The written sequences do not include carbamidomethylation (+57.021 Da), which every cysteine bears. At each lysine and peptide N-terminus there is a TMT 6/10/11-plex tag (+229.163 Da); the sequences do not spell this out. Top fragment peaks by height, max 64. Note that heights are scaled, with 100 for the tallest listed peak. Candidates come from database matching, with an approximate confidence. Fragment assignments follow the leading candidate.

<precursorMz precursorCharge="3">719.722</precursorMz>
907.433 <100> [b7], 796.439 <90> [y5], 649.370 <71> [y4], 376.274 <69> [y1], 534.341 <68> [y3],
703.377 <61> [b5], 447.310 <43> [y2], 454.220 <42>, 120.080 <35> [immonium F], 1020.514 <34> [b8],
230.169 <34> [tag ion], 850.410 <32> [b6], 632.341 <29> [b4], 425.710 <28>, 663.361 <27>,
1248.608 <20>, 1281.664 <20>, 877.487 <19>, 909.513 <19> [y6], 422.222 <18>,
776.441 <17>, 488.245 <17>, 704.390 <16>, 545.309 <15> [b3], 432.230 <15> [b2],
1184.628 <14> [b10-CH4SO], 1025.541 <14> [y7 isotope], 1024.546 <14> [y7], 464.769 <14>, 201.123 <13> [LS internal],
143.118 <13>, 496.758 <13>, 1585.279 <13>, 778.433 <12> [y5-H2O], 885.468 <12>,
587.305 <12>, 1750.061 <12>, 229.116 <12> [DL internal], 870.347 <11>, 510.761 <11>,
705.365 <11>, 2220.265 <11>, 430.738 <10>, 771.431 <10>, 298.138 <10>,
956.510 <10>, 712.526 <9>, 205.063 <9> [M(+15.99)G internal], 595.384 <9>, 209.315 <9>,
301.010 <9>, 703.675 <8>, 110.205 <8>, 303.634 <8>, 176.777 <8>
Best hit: SDLSAM(+15.99)GLLDIFDSAK (very high, 99%)
PTMs: oxidation on M6 | Elemental formula: C89[13C]8H159N19[15N]2O31S | Calculated monoisotopic mass: 2156.1441 Da | Bond coverage: 14 of 15 | Species: Gallus gallus | Observed mass: 2156.144 Da | Order not shown by the fragments: S1-D2

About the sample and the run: The sample was sourced from Gallus gallus. The study examines how reticuloendotheliosis virus infection changes the proteome of the chicken bursa of Fabricius over time. Uninfected control chickens were compared with chickens 7, 14, 21 and 28 days after intraperitoneal infection, three chickens per group, using TMT labelling with all groups pooled in each multiplexed set. Recorded for this sample: strain: specific-pathogen-free chicken; material: bursa of Fabricius; fraction: 5. The digestion used trypsin. Spectra from Q Exactive Plus, fragmentation method HCD.